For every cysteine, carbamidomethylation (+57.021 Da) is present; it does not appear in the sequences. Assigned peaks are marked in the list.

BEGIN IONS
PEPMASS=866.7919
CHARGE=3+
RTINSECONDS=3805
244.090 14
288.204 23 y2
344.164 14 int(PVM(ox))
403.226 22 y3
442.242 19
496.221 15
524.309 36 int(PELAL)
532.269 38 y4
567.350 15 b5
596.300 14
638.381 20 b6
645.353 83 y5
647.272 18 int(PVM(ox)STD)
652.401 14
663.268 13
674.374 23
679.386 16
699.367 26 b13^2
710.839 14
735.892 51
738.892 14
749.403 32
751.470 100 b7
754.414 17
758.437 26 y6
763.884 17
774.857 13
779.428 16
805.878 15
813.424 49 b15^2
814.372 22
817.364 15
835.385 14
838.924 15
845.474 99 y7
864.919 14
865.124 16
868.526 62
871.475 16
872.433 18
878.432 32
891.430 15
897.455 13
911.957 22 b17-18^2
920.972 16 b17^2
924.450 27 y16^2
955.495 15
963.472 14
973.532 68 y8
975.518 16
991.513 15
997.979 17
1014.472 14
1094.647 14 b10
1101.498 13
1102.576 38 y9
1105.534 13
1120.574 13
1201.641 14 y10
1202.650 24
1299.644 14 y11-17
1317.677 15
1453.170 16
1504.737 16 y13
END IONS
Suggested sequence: VKPELALPVM(ox)STDVEQSILEDLR (prob. 0.99)
PTMs: oxidation on M10 | Cleavages seen: 13 of 22 | Measured neutral mass: 2597.354 Da | Order taken from the database: V1-L5, P8-M10, S11-D13, L22-R23

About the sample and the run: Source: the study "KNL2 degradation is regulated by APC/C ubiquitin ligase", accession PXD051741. The sample was sourced from Arabidopsis thaliana. Sample conditions: extract: IgG bead affinity purification, in-gel tryptic digest. The peptides come from proteins digested with trypsin. Tandem mass spectra were obtained on maXis.